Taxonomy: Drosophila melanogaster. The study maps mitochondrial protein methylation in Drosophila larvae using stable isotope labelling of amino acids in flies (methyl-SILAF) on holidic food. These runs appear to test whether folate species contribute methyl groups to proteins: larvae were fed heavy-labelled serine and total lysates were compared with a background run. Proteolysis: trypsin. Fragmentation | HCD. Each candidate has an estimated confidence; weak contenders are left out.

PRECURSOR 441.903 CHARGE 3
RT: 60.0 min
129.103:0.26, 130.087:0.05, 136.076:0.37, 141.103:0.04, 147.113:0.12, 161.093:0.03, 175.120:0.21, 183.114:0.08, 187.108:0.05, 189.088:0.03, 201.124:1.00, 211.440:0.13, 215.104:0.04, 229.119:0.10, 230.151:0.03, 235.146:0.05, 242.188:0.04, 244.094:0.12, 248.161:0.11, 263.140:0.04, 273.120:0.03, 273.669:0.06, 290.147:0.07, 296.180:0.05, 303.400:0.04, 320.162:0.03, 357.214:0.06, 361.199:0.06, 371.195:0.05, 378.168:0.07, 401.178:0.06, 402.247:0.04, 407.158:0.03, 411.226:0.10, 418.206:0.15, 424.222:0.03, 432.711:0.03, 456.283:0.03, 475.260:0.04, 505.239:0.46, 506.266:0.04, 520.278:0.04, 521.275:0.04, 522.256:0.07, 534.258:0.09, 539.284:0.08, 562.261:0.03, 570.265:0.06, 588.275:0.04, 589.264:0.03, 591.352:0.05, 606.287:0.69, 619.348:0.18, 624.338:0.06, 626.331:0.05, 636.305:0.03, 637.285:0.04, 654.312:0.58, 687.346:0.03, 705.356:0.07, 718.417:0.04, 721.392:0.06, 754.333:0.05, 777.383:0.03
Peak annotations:
imm Y	136.076
y1	175.120
b2	242.188
y2-NH3	273.120
y2	290.147
b3	357.214
internal DVY	378.168
y3-NH3	401.178
y3	418.206
b4	456.283
y4	505.239
internal KDVY	506.266
y5-H2O	588.275
y5-NH3	589.264
a5	591.352
y5	606.287
b5	619.348
y6-H2O	687.346
y6	705.356
b6	718.417
Proposed sequence: LKDVYVTSQDR (prob. 0.99)
Modified residues: none
Explained intensity: 39%
Bond coverage: 9 of 10
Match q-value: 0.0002
Protein match: NADH dehydrogenase [ubiquinone] 1 alpha subcomplex assembly factor 4 (NdufAF4, Q9VH39)
Position in protein: 68-78
Organism: Drosophila melanogaster
Observed mass: 1322.687 Da
Residues whose order the peaks leave open: L1-K2